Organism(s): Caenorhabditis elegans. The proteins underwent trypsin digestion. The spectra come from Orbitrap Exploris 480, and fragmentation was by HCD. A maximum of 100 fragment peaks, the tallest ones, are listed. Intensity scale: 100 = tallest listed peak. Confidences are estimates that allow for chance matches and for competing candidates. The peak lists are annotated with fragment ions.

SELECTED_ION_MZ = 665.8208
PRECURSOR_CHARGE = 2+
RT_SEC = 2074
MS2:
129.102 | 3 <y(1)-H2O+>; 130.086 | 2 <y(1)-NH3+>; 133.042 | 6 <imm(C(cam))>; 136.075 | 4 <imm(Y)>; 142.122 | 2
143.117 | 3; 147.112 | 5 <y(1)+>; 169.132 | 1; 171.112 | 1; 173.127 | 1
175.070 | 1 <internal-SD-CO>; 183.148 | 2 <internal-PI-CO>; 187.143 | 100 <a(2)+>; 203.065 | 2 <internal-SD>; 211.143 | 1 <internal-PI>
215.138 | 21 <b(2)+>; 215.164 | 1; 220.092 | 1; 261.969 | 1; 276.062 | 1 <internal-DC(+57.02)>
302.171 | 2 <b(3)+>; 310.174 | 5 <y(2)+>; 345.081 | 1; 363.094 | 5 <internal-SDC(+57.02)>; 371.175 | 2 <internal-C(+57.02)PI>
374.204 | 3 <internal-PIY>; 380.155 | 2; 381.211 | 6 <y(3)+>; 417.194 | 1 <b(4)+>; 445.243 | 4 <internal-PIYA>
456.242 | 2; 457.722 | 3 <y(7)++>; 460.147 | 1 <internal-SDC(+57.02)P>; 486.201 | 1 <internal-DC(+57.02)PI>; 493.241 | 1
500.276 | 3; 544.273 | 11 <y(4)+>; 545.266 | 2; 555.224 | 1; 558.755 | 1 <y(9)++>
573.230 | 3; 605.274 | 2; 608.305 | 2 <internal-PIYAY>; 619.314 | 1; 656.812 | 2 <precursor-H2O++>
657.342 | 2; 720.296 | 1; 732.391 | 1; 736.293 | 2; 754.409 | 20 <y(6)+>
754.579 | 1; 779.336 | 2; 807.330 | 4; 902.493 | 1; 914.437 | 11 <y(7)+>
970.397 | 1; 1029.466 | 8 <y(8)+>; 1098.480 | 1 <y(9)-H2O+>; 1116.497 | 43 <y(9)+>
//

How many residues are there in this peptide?
11 residues.

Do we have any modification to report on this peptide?
The answer is yes: carbamidomethylation on C5.

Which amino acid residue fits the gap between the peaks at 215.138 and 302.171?
The match is serine (S): gap 87.033, residue mass 87.032.

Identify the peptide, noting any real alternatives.
TLSDC(+57.02)PIYAYK - 99%

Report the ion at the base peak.
m/z 187.143 corresponds to a(2)+, i.e. the first 2 residues (TL), charge 1+, minus CO.

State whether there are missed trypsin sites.
No site was missed.

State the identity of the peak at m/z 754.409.
The signal at m/z 754.409 corresponds to y(6)+, namely the last 6 residues (PIYAYK), charge 1+.

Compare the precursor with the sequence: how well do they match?
Error in ppm: -0.3 (calculated m/z 665.8210).